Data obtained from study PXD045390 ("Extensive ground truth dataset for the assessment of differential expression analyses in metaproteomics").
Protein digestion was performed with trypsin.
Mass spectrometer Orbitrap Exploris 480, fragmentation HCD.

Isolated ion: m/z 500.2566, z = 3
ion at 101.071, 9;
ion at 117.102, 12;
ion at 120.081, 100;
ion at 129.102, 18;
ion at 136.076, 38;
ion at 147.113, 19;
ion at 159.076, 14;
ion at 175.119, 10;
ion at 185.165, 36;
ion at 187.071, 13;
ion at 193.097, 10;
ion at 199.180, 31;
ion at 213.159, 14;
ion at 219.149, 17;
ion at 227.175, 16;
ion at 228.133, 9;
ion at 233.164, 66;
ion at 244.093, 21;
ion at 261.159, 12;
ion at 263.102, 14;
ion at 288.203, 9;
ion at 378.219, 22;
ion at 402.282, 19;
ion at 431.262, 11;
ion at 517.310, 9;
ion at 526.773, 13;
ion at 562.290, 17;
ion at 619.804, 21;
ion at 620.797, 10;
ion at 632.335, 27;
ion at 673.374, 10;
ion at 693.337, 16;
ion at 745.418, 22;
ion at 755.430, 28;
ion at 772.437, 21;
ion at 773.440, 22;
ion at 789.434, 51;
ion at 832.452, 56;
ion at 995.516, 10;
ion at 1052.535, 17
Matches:
- LFDAGYSLDDVRK, probability 99%
Elemental formula: C67H103N17O22 | Precursor error: +1.1 ppm | Bonds covered: 11 of 12 | Neutral mass: 1497.748 Da | Residues the ladder does not order: V11-R12
What each peak is:
immonium F	120.081
y1-18	129.102
immonium Y	136.076
y1	147.113
internal DA-28	159.076
internal DA	187.071
a2	233.164
internal DAG	244.093
b2	261.159
internal FD	263.102
y3	402.282
y4	517.310
y9^2	526.773
y10^2	562.290
y11^2	619.804
y5	632.335
y12^2	693.337
y6	745.418
y7	832.452
y8	995.516
y9	1052.535